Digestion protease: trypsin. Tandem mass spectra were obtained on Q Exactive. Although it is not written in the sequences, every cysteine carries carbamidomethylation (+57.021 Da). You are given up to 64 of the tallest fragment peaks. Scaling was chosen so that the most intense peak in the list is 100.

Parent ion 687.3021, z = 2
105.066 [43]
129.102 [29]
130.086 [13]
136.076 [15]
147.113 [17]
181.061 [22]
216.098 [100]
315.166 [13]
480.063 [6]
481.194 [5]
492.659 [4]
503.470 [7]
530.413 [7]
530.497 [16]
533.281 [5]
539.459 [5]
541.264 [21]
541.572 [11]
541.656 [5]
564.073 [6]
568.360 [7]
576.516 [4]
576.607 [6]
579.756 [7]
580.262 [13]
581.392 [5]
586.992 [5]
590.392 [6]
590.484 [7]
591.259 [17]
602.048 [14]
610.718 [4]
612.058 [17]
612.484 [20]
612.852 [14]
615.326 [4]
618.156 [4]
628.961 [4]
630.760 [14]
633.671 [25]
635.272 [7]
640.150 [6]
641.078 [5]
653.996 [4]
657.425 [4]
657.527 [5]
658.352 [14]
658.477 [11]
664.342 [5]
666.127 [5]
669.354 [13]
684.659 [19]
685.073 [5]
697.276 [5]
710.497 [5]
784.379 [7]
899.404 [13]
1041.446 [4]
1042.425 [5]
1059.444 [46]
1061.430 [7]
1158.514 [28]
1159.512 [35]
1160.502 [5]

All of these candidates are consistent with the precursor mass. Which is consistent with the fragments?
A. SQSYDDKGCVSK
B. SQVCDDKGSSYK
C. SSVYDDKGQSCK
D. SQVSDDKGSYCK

B, namely SQVCDDKGSSYK.

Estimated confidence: 99%
Fragment annotation:
mz,ion
147.113,y1 +K
541.264,y5
669.354,y6 +K
784.379,y7 +D
899.404,y8 +D
1059.444,y9 +C
1158.514,y10 +V
579.756,y10^2
216.098,b2 +SQ
315.166,b3 +V
129.102,y1-H2O
130.086,y1-NH3
1041.446,y9-H2O
1042.425,y9-NH3
635.272,y11-NH3^2
136.076,immonium Y
1159.512,y10 isotope